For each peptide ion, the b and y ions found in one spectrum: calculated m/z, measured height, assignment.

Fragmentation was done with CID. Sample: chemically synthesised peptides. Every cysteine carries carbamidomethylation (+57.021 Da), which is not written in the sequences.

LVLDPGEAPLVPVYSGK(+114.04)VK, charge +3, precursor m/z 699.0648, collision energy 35
213.160 40 <b(2)>
326.244 30 <b(3)>
398.222 10 <y(6)^2+>
441.271 120 <b(4)>
496.282 720 <y(8)^2+>
538.324 10 <b(5)>
545.341 70 <y(4)>
602.358 10 <y(10)^2+>
632.373 50 <y(5)>
650.885 50 <y(11)^2+>
686.403 30 <y(12)^2+>
724.388 30 <b(7)>
779.435 30 <y(14)^2+>
795.425 190 <b(8)>
827.962 1000 <y(15)^2+>
885.475 130 <y(16)^2+>
892.477 50 <b(9)>
894.504 30 <y(7)>
942.017 290 <y(17)^2+>
991.557 280 <y(8)>
1005.562 110 <b(10)>
1104.630 270 <b(11)>
1300.751 30 <b(13)>

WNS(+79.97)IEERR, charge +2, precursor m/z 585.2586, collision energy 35
175.119 200 <y(1)>
295.156 50 <y(4)^2+>
301.130 290 <b(2)>
331.220 1000 <y(2)>
351.698 110 <y(5)^2+>
435.197 790 <y(6)^2+>
460.263 540 <y(3)>
468.128 310 <b(3)>
492.219 400 <y(7)^2+>
498.203 360 <b(7)^2+>
702.389 620 <y(5)>
710.255 240 <b(5)>
839.297 140 <b(6)>
869.388 270 <y(6)>
983.431 70 <y(7)>
995.398 200 <b(7)>

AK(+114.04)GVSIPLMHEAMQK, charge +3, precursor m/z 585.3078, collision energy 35
203.610 10 <y(3)^2+>
239.128 10 <y(4)^2+>
314.182 100 <b(2)>
335.698 10 <b(6)^2+>
371.204 30 <b(3)>
372.179 70 <y(6)^2+>
384.224 40 <b(7)^2+>
406.212 20 <y(3)>
437.699 40 <y(7)^2+>
440.766 20 <b(8)^2+>
470.272 60 <b(4)>
477.249 40 <y(4)>
506.286 20 <b(9)^2+>
542.768 330 <y(9)^2+>
557.304 140 <b(5)>
574.816 50 <b(10)^2+>
599.310 40 <y(10)^2+>
606.292 50 <y(5)>
639.337 10 <b(11)^2+>
642.826 140 <y(11)^2+>
670.388 130 <b(6)>
674.856 40 <b(12)^2+>
692.360 90 <y(12)^2+>
720.871 1000 <y(13)^2+>
740.376 20 <b(13)^2+>
743.350 90 <y(6)>
767.441 10 <b(7)>
804.405 100 <b(14)^2+>
841.939 10 <y(14)^2+>
874.391 50 <y(7)>
880.525 30 <b(8)>
987.475 10 <y(8)>
1011.566 20 <b(9)>
1084.528 100 <y(9)>

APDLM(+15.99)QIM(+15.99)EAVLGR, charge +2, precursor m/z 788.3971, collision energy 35
232.140 308 <y(2)>
284.124 231 <b(3)>
345.224 1000 <y(3)>
397.208 231 <b(4)>
444.293 615 <y(4)>
515.330 539 <y(5)>
516.779 154 <y(9)^2+>
544.244 385 <b(5)>
590.297 154 <y(10)^2+>
644.373 615 <y(6)>
646.839 231 <y(11)^2+>
672.302 308 <b(6)>
704.352 77 <y(12)^2+>
752.879 923 <y(13)^2+>
791.408 77 <y(7)>
904.492 769 <y(8)>
932.422 154 <b(8)>
1032.551 1000 <y(9)>
1061.464 231 <b(9)>
1132.501 308 <b(10)>
1179.586 846 <y(10)>
1231.570 692 <b(11)>
1292.670 154 <y(11)>
1344.654 539 <b(12)>
1401.675 77 <b(13)>
1407.697 231 <y(12)>

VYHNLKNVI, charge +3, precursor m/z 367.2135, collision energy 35
132.102 70 <y(1)>
314.166 90 <b(5)^2+>
378.214 20 <b(6)^2+>
400.198 10 <b(3)>
419.251 40 <y(7)^2+>
435.235 50 <b(7)^2+>
473.308 20 <y(4)>
484.769 1000 <b(8)^2+>
500.782 360 <y(8)^2+>
627.325 30 <b(5)>
755.420 20 <b(6)>

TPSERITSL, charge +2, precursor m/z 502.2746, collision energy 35
199.108 170 <b(2)>
219.134 180 <y(2)>
286.140 20 <b(3)>
320.182 50 <y(3)>
342.687 60 <b(6)^2+>
393.211 90 <b(7)^2+>
403.224 110 <y(7)^2+>
415.182 20 <b(4)>
433.266 30 <y(4)>
436.727 400 <b(8)^2+>
451.751 1000 <y(8)^2+>
571.283 50 <b(5)>
589.367 80 <y(5)>
684.367 130 <b(6)>
718.409 80 <y(6)>
785.415 240 <b(7)>
805.441 440 <y(7)>
872.447 90 <b(8)>
902.494 30 <y(8)>